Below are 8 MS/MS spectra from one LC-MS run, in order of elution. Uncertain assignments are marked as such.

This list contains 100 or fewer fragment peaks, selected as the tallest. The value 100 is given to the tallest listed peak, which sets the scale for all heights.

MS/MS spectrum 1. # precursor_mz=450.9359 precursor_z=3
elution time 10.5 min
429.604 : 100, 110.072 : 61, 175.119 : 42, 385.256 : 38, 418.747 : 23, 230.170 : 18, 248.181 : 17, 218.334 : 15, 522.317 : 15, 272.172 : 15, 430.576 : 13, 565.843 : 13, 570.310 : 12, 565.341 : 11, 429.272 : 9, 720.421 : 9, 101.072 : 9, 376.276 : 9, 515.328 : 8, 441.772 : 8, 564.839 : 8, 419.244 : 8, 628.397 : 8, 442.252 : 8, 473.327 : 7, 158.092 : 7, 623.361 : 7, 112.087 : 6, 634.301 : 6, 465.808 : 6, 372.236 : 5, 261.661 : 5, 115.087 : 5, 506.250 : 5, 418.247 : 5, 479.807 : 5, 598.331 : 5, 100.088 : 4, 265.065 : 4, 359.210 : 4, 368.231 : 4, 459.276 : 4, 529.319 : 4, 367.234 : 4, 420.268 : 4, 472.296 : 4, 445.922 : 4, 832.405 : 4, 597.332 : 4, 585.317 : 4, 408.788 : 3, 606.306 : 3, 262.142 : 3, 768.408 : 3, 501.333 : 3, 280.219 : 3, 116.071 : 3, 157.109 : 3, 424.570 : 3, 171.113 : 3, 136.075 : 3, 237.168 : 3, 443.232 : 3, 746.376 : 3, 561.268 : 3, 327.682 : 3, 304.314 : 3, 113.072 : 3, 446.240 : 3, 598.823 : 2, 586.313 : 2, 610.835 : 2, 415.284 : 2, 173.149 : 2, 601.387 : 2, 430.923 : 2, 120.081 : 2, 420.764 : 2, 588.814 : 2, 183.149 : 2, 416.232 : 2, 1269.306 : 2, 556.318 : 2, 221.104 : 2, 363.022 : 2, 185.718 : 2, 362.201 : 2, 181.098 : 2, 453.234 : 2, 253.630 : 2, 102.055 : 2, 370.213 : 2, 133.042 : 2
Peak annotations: -
Matches: no reliable match

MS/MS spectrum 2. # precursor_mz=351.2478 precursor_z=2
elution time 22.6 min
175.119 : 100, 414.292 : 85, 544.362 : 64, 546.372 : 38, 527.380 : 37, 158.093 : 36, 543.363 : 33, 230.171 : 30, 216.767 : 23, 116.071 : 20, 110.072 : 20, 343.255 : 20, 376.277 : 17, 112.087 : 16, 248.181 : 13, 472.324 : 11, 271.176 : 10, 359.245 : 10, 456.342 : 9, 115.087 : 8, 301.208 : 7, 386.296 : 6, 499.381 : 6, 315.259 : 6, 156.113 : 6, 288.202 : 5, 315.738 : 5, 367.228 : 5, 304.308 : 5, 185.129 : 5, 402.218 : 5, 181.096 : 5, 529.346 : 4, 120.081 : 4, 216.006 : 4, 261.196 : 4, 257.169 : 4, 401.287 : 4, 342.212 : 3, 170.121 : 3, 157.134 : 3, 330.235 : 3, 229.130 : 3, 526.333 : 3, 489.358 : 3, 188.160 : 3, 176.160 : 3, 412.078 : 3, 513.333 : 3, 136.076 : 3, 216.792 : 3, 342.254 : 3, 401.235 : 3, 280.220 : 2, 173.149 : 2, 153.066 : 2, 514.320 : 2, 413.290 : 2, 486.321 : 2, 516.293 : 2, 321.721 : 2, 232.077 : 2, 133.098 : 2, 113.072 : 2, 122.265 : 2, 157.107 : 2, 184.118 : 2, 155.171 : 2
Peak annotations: -
Matches: no confident match

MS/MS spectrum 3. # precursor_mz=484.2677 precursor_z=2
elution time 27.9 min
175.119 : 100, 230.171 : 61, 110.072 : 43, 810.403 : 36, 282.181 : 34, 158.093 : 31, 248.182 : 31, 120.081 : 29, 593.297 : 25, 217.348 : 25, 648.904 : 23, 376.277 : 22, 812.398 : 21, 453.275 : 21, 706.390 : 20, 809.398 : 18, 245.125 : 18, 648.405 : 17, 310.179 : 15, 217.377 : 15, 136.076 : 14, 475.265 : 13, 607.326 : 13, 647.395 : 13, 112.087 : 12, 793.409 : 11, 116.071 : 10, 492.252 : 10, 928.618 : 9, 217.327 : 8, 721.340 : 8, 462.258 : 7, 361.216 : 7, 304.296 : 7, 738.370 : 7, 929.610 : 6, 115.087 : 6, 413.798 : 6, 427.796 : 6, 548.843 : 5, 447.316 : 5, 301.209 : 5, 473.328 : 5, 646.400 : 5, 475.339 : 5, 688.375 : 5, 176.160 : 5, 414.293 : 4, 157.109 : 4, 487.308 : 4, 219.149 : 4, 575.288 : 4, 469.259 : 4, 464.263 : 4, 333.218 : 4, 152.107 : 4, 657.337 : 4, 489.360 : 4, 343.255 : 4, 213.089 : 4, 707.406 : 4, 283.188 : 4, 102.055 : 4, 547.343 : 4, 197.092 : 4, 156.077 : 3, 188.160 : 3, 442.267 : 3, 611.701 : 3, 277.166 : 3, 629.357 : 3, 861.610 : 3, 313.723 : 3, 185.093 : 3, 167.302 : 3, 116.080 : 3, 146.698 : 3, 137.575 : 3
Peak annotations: -
Matches: not identified

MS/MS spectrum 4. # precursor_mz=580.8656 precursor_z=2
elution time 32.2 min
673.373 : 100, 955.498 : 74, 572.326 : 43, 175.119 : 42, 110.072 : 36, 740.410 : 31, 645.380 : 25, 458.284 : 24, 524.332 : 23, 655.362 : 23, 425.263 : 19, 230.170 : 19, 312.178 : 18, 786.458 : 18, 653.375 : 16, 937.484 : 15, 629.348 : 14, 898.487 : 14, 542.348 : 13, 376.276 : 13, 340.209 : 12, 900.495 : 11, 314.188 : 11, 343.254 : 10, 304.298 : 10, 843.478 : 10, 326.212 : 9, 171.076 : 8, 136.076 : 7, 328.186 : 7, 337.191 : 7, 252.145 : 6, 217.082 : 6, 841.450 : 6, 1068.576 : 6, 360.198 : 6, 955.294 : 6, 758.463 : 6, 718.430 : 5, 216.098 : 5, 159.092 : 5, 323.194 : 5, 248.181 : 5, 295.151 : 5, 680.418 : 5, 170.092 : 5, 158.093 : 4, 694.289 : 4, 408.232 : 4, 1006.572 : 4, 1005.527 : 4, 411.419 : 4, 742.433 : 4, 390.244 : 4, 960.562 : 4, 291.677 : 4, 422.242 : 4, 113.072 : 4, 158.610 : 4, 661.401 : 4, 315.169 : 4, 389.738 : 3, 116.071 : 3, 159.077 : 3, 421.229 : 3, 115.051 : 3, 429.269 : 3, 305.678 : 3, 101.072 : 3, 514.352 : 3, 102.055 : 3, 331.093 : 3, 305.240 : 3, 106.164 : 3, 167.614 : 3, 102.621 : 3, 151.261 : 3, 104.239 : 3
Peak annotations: -
Matches: no reliable match
Seems to contain ions of: (tmt)-LDNTLGGTSEVIHR (3+, m/z 580.99): y1 175.119, y2 312.178, y3 425.263, b2 458.284, y4 524.332, b3 572.326, y5 653.375, b4 673.373, y6 740.410, b5 786.458, y7 841.450, b6 843.478, b7 900.495, y9 955.498, y10 1068.576

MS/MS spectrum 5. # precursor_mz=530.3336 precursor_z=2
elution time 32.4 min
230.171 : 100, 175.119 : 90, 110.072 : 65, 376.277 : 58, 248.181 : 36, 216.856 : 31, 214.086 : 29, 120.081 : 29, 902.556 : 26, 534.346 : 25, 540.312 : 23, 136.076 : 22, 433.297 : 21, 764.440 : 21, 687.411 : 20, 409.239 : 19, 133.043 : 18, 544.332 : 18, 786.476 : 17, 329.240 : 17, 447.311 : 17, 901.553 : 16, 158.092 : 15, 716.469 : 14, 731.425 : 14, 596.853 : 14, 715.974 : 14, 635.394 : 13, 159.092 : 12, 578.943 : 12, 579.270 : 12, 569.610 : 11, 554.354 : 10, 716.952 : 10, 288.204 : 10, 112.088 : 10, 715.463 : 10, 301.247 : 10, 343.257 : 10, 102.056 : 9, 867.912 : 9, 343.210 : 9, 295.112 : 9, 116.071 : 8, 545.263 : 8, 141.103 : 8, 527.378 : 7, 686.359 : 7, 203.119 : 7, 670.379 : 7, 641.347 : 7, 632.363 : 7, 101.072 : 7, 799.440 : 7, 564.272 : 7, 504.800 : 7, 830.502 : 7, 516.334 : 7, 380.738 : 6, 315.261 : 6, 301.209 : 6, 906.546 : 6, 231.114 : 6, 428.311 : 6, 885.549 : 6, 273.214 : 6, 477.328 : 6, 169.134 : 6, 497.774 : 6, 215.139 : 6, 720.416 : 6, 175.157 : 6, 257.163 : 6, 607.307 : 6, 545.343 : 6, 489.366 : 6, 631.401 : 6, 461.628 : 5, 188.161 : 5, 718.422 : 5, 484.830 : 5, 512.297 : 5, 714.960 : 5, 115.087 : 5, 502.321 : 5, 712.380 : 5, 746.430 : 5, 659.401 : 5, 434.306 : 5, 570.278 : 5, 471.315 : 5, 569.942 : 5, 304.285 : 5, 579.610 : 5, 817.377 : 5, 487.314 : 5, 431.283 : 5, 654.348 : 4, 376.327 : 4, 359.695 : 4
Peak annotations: [(112.088, "Imm-R-NH3"), (133.043, "Imm-C(cam)"), (158.092, "y1-NH3"), (175.119, "y1"), (230.171, "intact tag"), (257.163, "y2-NH3"), (301.247, "a1"), (329.240, "b1"), (428.311, "b2"), (527.378, "b3"), (632.363, "y5"), (687.411, "b4"), (731.425, "y6"), (786.476, "b5"), (885.549, "b6")]
Matches:
1) (tmt)-VVVC(cam)VVR | fairly high
Precursor error: +5.0 ppm
Cleavages seen: 6 of 6

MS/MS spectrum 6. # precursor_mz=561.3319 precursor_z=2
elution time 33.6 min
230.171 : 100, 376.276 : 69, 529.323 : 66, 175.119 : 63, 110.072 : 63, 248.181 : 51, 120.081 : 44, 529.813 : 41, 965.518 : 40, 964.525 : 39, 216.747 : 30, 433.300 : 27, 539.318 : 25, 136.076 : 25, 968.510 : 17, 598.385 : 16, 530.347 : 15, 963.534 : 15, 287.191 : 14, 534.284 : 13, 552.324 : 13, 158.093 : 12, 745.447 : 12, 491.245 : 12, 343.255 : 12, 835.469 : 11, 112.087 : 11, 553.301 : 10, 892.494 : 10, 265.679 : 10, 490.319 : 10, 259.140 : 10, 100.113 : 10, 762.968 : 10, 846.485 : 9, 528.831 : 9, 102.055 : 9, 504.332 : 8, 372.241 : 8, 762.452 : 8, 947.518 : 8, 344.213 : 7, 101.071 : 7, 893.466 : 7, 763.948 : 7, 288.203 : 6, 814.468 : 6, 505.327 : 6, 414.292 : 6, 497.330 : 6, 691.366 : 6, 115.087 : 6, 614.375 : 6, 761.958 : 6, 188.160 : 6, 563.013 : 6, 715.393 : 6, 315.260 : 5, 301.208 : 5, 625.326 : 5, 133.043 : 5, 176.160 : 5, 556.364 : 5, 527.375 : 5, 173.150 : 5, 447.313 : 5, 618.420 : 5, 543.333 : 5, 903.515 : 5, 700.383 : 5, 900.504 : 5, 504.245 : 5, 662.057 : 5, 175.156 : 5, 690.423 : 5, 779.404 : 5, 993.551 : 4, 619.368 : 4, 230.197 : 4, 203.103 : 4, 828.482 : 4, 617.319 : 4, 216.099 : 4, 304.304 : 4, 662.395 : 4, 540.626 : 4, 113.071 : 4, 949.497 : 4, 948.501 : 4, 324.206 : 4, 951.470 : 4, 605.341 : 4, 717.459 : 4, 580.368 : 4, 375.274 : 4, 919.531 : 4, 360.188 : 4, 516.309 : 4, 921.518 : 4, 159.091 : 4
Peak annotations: [(112.087, "Imm-R-NH3"), (120.081, "Imm-F"), (158.093, "y1-NH3"), (175.119, "y1"), (230.171, "intact tag"), (259.140, "y2-NH3"), (287.191, "b1"), (360.188, "y3-NH3"), (497.330, "b3"), (552.324, "precursor-H2O(2+)"), (580.368, "b4-H2O"), (598.385, "b4"), (625.326, "y5"), (745.447, "b5"), (828.482, "b6-H2O"), (835.469, "y7"), (846.485, "b6")]
Matches:
1) (tmt)-GPLTFTTR | medium

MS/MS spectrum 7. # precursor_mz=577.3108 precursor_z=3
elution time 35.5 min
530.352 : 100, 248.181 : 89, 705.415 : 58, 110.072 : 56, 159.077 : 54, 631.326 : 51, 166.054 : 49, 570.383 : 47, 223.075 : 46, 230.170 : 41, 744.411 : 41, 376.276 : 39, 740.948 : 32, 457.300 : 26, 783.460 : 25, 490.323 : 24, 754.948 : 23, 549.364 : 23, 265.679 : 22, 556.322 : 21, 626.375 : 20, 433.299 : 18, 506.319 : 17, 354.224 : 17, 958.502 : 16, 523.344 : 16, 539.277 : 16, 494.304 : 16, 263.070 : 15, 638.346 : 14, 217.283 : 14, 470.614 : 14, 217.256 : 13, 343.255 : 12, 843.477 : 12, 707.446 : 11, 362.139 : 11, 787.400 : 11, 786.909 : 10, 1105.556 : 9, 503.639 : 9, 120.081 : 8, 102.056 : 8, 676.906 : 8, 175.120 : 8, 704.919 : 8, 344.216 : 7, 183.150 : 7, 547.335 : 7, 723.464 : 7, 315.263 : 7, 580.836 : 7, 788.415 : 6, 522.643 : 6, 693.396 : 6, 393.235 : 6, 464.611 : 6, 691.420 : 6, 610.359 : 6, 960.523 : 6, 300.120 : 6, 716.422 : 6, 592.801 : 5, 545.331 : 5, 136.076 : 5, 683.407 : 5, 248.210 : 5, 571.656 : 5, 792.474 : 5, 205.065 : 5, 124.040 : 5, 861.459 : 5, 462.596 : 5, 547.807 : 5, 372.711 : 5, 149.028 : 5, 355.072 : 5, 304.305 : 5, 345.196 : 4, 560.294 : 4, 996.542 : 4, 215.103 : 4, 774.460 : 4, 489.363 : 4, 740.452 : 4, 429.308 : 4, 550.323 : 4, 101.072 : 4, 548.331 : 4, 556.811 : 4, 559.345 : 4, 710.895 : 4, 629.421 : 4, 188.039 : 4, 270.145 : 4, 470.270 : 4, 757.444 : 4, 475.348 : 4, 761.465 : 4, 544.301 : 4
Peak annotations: -
Matches: unassigned

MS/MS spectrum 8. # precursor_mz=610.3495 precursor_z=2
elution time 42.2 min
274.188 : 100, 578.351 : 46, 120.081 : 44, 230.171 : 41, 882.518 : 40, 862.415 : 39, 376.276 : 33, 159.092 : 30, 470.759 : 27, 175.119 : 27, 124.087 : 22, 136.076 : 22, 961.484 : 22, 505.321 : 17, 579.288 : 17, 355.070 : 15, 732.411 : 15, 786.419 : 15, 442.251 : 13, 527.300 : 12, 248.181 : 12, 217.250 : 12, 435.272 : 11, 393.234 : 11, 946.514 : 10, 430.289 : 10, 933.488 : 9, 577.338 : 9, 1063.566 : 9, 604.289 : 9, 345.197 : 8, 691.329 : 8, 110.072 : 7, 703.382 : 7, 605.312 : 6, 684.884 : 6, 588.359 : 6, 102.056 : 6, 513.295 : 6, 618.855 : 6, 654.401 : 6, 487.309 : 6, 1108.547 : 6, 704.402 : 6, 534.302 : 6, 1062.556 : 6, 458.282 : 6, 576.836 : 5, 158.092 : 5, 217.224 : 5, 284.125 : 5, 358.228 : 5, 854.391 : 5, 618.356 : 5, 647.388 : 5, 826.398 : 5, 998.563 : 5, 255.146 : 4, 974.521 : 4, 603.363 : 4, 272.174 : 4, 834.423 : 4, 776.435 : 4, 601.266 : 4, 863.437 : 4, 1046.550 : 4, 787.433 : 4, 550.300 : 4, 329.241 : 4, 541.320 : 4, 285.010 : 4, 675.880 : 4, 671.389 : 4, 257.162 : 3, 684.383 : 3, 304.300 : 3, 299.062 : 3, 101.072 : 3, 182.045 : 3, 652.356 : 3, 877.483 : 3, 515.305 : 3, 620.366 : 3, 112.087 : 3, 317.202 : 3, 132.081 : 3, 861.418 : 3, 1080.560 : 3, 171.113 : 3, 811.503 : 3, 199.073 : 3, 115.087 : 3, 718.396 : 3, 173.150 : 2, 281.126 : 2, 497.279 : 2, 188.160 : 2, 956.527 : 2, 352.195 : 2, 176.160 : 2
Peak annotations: [(112.087, "Imm-R-NH3"), (158.092, "y1-NH3"), (175.119, "y1"), (230.171, "intact tag"), (257.162, "y2-NH3"), (274.188, "y2"), (317.202, "a1"), (345.197, "b1"), (430.289, "a2"), (458.282, "b2"), (541.320, "b3-CH4SO"), (578.351, "precursor-CH4SO(2+)"), (605.312, "b3"), (654.401, "b4-CH4SO"), (718.396, "b4"), (811.503, "y7-CH4SO"), (882.518, "b6-CH4SO"), (946.514, "b6")]
Matches:
1) (tmt)-DIM(ox)LIDVR | low

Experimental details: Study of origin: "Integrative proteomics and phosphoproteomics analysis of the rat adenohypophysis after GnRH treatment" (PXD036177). Material from Rattus norvegicus was analysed. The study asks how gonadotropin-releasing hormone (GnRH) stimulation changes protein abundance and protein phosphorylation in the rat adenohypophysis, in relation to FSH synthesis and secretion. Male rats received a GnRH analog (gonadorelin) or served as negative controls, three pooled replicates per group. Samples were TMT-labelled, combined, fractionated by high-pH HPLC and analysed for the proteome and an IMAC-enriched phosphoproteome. Conditions of this sample: material: adenohypophysis; multiplexed conditions: negative control and GnRH (gonadorelin) treated. Peptides were produced with trypsin as the protease. Note that the data were acquired on Q Exactive HF with HCD fragmentation.